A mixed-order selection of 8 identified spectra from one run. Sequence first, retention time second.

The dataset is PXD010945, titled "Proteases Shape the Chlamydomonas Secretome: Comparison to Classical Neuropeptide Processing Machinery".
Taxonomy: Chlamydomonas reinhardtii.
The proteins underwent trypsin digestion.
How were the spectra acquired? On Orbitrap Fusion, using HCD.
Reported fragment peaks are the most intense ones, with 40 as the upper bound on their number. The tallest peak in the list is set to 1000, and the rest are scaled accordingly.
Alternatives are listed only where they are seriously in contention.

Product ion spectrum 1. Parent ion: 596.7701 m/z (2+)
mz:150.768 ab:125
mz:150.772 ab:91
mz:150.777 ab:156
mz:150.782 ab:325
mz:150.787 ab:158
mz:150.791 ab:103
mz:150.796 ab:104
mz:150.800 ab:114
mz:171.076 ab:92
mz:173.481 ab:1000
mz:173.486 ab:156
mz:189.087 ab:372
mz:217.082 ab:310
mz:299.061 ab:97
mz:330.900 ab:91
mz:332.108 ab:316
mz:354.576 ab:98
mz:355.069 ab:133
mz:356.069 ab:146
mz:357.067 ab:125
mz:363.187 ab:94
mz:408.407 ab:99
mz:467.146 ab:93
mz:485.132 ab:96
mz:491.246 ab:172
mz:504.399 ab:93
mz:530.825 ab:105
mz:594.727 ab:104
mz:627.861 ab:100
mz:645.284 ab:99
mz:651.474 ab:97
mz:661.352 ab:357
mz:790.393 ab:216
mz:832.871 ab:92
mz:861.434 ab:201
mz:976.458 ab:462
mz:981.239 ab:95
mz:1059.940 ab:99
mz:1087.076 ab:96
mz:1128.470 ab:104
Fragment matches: y(3) +ESK at 363.187, y(4) +Q at 491.246, y(6) +GL at 661.352, y(7) +E at 790.393, y(8) +A at 861.434, y(9) +D at 976.458, b(2) +SE at 217.082, b(3) +D at 332.108, a(2) at 189.087
Best hit: SEDAEGLQESK - 0.99
Eluted at 22.8 min

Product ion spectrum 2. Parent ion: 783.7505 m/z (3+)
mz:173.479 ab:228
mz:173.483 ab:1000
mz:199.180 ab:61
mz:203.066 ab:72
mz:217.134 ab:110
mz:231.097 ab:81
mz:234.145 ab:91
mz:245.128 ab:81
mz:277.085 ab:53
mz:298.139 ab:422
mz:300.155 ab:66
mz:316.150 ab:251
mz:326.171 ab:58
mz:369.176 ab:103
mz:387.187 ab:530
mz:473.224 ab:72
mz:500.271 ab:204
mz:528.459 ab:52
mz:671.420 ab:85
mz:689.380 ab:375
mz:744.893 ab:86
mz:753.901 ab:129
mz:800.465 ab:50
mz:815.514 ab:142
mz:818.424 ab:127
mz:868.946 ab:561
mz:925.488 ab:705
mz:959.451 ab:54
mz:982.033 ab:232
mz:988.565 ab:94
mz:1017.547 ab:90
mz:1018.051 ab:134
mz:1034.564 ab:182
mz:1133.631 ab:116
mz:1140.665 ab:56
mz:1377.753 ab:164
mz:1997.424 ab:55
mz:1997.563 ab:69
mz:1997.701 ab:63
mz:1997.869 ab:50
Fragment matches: y(2) +SK at 234.145, y(6) at 671.420, y(7) +E at 800.465, y(9) +AY at 1034.564, y(10) +V at 1133.631, y(12) +PF at 1377.753, y(12)++ at 689.380, y(13)++ +E at 753.901, y(14)++ +E at 818.424, y(15)++ +T at 868.946, y(16)++ +I at 925.488, y(17)++ +I at 982.033, y(18)++ +A at 1017.547, b(2) +DS at 203.066, b(3) +L at 316.150, b(4) +A at 387.187, b(5) +I at 500.271, y(13)-H2O++ at 744.893, b(3)-H2O at 298.139, b(4)-H2O at 369.176, internal PF-CO at 217.134, internal TE at 231.097, internal PF at 245.128, internal ITEE at 473.224, y(18)++ isotope at 1018.051
Best hit: DSLAIITEEPFVAYERPALSK - 0.99
Eluted at 108.5 min

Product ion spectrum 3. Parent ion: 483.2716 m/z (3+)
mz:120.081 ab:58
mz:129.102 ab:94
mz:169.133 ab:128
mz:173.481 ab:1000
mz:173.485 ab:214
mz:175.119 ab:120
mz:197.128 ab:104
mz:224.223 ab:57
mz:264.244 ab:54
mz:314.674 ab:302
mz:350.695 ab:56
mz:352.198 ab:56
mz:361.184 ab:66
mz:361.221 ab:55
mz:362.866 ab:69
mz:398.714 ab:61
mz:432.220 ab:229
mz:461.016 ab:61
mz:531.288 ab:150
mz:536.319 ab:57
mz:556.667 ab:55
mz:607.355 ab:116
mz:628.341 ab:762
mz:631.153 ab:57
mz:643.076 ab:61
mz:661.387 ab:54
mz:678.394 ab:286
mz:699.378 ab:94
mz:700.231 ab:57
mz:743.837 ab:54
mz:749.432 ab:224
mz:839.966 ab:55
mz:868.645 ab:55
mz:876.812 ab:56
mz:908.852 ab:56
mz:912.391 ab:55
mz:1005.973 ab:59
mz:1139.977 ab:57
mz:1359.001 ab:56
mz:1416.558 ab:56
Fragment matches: y(1) +R at 175.119, y(3) +GE at 361.184, y(4) +A at 432.220, y(5) +V at 531.288, y(6) +P at 628.341, y(6)++ at 314.674, y(7) +A at 699.378, b(3) +LHT at 352.198, b(5) +IA at 536.319, b(6) +A at 607.355, b(7) +A at 678.394, b(8) +A at 749.432, internal PV-CO at 169.133, internal PV at 197.128
Best hit: LHTIAAAAAPVAGER - 0.99
Eluted at 50.0 min

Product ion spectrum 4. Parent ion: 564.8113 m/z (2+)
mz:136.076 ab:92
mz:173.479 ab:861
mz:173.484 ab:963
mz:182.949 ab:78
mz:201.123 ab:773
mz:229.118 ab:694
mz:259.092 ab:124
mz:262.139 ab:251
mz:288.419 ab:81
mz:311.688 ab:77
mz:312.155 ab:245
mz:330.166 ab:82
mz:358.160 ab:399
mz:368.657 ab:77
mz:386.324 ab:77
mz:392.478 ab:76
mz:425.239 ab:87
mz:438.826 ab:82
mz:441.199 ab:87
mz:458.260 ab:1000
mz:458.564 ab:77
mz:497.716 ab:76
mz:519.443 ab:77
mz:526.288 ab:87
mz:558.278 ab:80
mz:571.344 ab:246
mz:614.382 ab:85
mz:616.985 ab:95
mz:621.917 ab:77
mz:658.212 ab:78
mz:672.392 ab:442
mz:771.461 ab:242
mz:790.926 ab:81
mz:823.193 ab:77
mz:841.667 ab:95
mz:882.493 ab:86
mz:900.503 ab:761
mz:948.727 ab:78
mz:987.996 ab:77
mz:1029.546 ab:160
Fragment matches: y(2) +DK at 262.139, y(4) +PV at 458.260, y(5) +L at 571.344, y(6) +T at 672.392, y(7) +V at 771.461, y(8) +E at 900.503, y(9) +E at 1029.546, b(2) +VE at 229.118, b(3) +E at 358.160, b(5) +VT at 558.278, y(8)-H2O at 882.493, a(2) at 201.123, a(3) at 330.166, internal EE at 259.092, internal PVD at 312.155, internal LPVD at 425.239
Best hit: VEEVTLPVDK - 0.99
Eluted at 63.1 min

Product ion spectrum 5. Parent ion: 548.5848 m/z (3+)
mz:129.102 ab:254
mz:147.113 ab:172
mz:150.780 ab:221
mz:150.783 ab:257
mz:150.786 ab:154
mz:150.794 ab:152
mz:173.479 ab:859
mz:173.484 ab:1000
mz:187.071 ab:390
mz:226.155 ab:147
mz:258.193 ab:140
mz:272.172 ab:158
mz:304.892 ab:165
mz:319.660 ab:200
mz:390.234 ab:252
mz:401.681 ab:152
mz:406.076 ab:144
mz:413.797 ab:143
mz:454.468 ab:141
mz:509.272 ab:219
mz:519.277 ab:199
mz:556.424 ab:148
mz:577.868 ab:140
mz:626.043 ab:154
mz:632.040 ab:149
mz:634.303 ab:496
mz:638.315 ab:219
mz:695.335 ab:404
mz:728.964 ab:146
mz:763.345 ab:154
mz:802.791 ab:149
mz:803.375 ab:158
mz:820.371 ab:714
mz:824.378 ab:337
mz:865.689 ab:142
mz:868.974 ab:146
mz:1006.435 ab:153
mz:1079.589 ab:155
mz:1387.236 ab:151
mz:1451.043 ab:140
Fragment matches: y(1) +K at 147.113, y(4) +ATA at 390.234, y(5) +E at 519.277, y(6) +D at 634.303, y(7) +E at 763.345, y(8) +G at 820.371, y(10) +GE at 1006.435, b(5) at 509.272, b(6) +E at 638.315, b(6)++ at 319.660, b(7) +G at 695.335, b(8) +E at 824.378, y(1)-H2O at 129.102, y(8)-H2O++ at 401.681
Best hit: GPKPEEGEGEDEATAK - 0.99
Eluted at 17.5 min

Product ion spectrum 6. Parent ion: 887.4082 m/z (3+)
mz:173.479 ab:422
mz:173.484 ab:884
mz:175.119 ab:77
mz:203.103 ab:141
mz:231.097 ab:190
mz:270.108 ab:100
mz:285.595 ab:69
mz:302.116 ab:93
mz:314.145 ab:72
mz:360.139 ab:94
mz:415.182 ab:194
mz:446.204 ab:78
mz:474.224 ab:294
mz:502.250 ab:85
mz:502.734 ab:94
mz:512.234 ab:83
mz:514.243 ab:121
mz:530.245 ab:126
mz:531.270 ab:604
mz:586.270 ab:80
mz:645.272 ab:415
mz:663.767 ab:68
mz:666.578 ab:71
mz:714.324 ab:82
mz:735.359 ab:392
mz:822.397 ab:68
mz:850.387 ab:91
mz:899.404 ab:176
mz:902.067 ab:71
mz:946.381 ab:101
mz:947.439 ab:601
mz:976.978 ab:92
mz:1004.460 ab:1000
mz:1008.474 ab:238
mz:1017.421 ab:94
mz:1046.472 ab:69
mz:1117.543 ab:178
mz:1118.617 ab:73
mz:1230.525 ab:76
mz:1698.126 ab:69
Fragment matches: y(1) +R at 175.119, y(4) +PC(cam)V at 531.270, y(6) +GF at 735.359, y(7) +D at 850.387, y(8) +P at 947.439, y(8)++ at 474.224, y(9) +G at 1004.460, y(9)++ at 502.734, y(10) +I at 1117.543, y(16)++ at 822.397, y(20)++ at 1008.474, b(2) +TE at 231.097, b(3) +E at 360.139, b(5) +GL at 530.245, b(6) +D at 645.272, b(9) +PGM(ox) at 946.381, b(10) +A at 1017.421, b(13) +GGV at 1230.525, y(4)-NH3 at 514.243, b(5)-H2O at 512.234, a(2) at 203.103, a(5) at 502.250, internal DPG at 270.108, internal PGM(ox) at 302.116, internal QGQ at 314.145, internal EGLD at 415.182
Best hit: TEEGLDPGM(ox)AGGVQGQIGPDGFPC(cam)VR - 0.99
Eluted at 90.6 min

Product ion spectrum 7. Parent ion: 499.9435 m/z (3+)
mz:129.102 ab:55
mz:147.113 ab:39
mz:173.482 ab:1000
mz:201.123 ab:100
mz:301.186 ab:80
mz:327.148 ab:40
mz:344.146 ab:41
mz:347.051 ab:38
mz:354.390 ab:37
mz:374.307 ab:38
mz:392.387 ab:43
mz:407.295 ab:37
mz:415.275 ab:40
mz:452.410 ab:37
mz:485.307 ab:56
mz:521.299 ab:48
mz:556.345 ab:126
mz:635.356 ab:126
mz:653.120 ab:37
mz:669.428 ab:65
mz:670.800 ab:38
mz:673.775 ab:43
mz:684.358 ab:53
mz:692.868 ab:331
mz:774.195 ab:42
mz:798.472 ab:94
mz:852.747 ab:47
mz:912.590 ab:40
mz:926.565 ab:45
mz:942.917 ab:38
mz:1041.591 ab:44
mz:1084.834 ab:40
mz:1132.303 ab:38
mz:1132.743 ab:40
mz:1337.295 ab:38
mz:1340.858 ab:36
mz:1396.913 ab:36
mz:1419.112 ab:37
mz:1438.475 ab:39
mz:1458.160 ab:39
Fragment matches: y(1) +K at 147.113, y(3) +GP at 301.186, y(5) +AL at 485.307, y(6) +A at 556.345, y(7) +L at 669.428, y(8) +E at 798.472, y(9) +K at 926.565, y(10) +D at 1041.591, y(10)++ at 521.299, y(12)++ +DL at 635.356, y(13)++ +D at 692.868, b(3) +IDD at 344.146, y(1)-H2O at 129.102, y(13)-NH3++ at 684.358, a(2) at 201.123
Best hit: IDDLDKELAALGPK - 0.99
Eluted at 92.6 min

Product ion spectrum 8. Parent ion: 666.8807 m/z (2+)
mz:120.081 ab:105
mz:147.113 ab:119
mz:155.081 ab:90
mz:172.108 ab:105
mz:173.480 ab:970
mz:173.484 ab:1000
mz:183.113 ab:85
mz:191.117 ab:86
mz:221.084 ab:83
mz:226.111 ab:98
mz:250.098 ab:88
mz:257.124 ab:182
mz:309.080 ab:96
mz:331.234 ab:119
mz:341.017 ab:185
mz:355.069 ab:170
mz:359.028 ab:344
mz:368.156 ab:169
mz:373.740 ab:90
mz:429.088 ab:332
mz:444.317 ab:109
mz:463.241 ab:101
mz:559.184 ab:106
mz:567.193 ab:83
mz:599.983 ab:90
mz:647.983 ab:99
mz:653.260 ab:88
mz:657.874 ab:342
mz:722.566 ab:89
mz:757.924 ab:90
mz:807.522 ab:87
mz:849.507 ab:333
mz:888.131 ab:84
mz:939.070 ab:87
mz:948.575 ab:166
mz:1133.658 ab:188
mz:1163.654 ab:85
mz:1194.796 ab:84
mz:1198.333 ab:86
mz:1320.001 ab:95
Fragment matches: y(1) +K at 147.113, y(3) +AL at 331.234, y(4) +L at 444.317, y(7) +EYL at 849.507, y(8) +V at 948.575, y(10) +GQ at 1133.658, b(3) +QAG at 257.124, b(4)-NH3 at 368.156, a(2) at 172.108, precursor-H2O++ at 657.874
Best hit: QAGQVEYLLALK - 0.99
Eluted at 96.4 min